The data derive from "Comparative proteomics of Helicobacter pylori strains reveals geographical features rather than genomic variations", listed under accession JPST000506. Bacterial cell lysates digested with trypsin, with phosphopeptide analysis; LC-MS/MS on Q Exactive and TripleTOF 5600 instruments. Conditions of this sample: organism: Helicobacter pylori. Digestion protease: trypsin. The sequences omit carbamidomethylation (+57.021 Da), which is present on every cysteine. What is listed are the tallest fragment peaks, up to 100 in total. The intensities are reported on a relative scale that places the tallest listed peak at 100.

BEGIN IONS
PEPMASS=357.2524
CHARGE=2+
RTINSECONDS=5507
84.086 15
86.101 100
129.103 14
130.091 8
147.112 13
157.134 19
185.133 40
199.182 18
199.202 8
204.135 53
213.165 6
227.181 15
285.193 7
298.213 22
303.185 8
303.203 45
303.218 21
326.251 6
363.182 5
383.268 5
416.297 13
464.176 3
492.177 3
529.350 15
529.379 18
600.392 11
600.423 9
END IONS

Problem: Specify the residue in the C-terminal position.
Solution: K (lysine).

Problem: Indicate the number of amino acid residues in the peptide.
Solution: It contains 7 residues.

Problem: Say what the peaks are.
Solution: y1 = 147.112, y2 = 204.135, y3 = 303.203, y5 = 529.379, b3 = 298.213, y1-H2O = 129.103, y3-H2O = 285.193, a2 = 157.134, internal LIVG = 383.268

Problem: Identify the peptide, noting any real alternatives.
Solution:
1. LALIVGK: 99%

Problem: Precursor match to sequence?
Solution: The calculated m/z is 357.2496, so the error is +7.7 ppm.